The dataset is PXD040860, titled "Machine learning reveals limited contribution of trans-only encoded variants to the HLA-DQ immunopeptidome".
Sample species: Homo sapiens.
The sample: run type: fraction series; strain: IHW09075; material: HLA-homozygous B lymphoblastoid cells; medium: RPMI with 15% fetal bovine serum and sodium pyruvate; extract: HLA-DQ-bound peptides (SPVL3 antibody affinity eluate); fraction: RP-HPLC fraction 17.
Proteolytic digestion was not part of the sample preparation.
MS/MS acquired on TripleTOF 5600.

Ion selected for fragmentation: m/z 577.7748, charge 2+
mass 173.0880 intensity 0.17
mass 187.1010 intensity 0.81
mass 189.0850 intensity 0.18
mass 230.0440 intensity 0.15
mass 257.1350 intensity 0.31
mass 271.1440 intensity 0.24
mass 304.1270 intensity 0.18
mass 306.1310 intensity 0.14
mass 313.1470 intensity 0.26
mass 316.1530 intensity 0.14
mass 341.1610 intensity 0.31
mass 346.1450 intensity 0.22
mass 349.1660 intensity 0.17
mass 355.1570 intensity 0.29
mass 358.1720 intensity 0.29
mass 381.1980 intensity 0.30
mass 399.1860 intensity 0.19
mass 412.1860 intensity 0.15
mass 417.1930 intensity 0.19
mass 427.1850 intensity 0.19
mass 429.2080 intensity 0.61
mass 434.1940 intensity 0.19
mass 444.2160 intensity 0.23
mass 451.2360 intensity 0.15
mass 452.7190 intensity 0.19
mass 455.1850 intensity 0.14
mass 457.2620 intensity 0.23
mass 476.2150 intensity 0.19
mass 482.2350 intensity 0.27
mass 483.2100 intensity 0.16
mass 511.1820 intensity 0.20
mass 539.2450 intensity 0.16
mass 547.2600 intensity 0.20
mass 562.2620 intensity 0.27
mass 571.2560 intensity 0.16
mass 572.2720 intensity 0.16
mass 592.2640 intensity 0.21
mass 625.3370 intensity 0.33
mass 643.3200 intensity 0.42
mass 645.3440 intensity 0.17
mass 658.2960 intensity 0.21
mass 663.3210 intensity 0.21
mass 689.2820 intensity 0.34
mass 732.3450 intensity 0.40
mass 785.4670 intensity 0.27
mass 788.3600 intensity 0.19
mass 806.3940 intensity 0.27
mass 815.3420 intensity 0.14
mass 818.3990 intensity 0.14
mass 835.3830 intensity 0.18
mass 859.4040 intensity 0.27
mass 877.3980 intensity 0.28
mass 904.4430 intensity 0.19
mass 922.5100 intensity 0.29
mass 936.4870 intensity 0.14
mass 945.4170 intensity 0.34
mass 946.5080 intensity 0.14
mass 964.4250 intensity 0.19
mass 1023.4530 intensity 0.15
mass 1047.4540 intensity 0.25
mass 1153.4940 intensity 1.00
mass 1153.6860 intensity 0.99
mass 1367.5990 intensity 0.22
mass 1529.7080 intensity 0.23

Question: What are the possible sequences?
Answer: DVTGAQAYASTA, 99%

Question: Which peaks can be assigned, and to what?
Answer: y2-H2O = 173.0880, a2 = 187.1010, int. AQA = 271.1440, b3 = 316.1530, y4 = 349.1660, b4-H2O = 355.1570, int. TGAQ = 358.1720, b5 = 444.2160, b6 = 572.2720, b7 = 643.3200, b8-H2O = 788.3600, b8 = 806.3940, b9-H2O = 859.4040, b9 = 877.3980, b10 = 964.4250, b11-H2O = 1047.4540

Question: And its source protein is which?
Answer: Interferon-induced transmembrane protein 2 (IFITM2, Q01629), residues 91 to 102 (other genes whose proteins hold it: 2).